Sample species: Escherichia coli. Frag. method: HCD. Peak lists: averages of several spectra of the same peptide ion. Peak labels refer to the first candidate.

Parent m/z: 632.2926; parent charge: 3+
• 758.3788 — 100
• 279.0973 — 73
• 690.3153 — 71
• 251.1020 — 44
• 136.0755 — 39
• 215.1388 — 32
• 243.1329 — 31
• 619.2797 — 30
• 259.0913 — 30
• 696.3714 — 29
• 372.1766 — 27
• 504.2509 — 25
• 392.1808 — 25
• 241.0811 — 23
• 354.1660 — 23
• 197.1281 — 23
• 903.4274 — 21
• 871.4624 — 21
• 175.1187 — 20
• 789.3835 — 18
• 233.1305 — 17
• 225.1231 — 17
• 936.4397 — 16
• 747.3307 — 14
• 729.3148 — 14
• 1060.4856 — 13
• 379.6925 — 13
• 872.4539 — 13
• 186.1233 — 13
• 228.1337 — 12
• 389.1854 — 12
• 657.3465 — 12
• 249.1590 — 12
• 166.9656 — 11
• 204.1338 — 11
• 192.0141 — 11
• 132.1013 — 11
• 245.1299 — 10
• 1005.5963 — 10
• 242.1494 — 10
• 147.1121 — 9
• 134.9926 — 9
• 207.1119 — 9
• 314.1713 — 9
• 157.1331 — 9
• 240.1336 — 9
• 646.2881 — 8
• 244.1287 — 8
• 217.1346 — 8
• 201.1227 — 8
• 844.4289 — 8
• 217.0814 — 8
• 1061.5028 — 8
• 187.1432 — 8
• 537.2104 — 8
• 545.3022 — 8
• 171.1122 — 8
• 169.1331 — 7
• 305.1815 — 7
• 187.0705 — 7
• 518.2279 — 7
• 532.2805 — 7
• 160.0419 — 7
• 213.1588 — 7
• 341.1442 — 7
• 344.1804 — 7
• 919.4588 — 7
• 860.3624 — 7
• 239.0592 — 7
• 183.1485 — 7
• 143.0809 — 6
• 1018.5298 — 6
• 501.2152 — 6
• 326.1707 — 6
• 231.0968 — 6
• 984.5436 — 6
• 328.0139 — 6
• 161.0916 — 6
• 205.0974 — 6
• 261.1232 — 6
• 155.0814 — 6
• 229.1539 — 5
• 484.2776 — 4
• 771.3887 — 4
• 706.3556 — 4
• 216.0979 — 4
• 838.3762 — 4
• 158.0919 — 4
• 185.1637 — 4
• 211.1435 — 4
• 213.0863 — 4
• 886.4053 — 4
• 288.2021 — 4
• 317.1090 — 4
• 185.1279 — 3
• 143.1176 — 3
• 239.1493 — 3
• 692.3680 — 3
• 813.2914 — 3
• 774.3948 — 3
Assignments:
y1: 175.1187
y5: 504.2509
y6: 619.2797
y7: 690.3153
y8: 789.3835
b2: 261.1232
b3: 389.1854
b4: 518.2279
b5: 646.2881
b6: 747.3307
y1-NH3: 158.0919
y9-H2O: 886.4053
b2-CH4SO: 197.1281
b6-H2O: 729.3148
b7-H2O: 860.3624
a2: 233.1305
int SGA: 216.0979
int DNS: 317.1090
Ranking:
#1 M[Oxidation]IQEQTMLN[Deamidated]VADNSGAR	very strong
Formula: C75H127N23O30S2
Calculated mass: 1893.8561 Da
Protein match: Large ribosomal subunit protein uL14 (rplN, P0ADY3)